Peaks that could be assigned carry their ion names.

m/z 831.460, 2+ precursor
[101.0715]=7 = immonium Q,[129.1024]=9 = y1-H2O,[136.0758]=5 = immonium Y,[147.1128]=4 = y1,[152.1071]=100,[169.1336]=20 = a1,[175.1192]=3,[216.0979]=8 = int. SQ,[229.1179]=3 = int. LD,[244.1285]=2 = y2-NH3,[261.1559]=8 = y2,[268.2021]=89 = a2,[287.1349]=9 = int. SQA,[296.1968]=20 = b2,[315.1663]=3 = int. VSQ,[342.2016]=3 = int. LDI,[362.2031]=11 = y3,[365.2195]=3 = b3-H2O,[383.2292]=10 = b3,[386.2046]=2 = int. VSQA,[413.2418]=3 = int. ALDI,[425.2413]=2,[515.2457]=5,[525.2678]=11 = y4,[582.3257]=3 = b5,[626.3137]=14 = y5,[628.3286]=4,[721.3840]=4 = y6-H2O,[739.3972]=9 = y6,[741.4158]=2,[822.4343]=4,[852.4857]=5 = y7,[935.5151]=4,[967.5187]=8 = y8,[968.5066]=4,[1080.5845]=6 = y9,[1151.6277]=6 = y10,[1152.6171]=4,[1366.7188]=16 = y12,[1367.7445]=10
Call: K[Crotonyl]VSQALDILTYTNK
Est. probability: 0.99
Mods: crotonylation on K1; Backbone bonds with an ion: 12 of 13; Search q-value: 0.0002; Precursor neutral mass: 1660.905 Da; Residues whose order the peaks leave open: K1-V2

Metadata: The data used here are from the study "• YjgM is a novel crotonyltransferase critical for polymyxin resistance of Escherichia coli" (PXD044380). The sample was prepared from Escherichia coli. The sample: material: whole-cell protein; genotype: wild type; extract: crotonyl-lysine peptide enrichment. Digested with trypsin. Spectra from Q Exactive, fragmentation method HCD.